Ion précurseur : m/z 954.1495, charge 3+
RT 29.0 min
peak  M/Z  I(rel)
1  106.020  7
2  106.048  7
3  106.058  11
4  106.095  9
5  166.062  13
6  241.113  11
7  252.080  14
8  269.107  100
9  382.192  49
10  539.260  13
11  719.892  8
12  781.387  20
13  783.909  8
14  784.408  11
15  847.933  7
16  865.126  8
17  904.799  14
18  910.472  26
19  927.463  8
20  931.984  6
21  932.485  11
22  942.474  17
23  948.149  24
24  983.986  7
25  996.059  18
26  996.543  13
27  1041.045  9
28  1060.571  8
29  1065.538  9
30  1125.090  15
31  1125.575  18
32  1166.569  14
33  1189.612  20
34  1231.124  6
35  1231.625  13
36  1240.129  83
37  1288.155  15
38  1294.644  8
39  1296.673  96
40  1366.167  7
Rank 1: MHLTEEEKRVALEQTGNILENYSR
Confidence in the match: 99%
Modified residues: none
Chemical formula: C121H198N36O42S
Calculated mass: 2859.4185 Da
Precursor mass error: +2.9 ppm
Matched intensity: 74%
Backbone bonds with an ion: 13 of 23
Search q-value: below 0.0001
Source protein: NADH-quinone oxidoreductase subunit E (SAMN02745219_01616, A0A1M6G3Y3)
Position in protein: 1-24
Observed mass: 2859.427 Da
Residues the ladder does not order: E7-K8, R9-E13, G16-N17, L19-E20, N21-R24
Ion assignments: 269.107: b2 | 1296.673: y22²⁺ | 1240.129: y21²⁺ | 382.192: b3 | 910.472: y23³⁺ | 948.149: prec-H2O³⁺ | 781.387: y6 | 1189.612: y20²⁺ | 1125.090: y19²⁺ | 1288.155: y22-NH3²⁺ | 539.260: y4 | 1231.625: y21-NH3²⁺ | 241.113: a2 | 932.485: y16²⁺ 13C | 784.408: b13²⁺ 13C | 1065.538: y9 | 783.909: b13²⁺ | 1060.571: y18²⁺ | 1294.644: y11 | 847.933: b14²⁺ | 983.986: b17²⁺ | 931.984: y16²⁺ | 1231.124: y21-H2O²⁺

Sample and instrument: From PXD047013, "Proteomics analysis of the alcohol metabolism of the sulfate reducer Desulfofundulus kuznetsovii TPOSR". Organism: Desulfofundulus sp. TPOSR. Cell pellets sonicated in Tris-HCl, reduced (DTT), denatured (urea), alkylated (acrylamide), protein aggregation capture on magnetic beads, trypsin digestion, C8 cleanup; nanoLC C18 50 min gradient, Orbitrap Exploris 480 MS/MS, label-free quantification. Recorded for this sample: strain: TPOSR (DSM 110707); genome: GCF_011393055.1; material: cells; treatment: lactate (20 mM) as electron donor; time: mid-exponential phase. The protease used was trypsin. The instrument in this experiment was Orbitrap Exploris 480; ions were fragmented by HCD.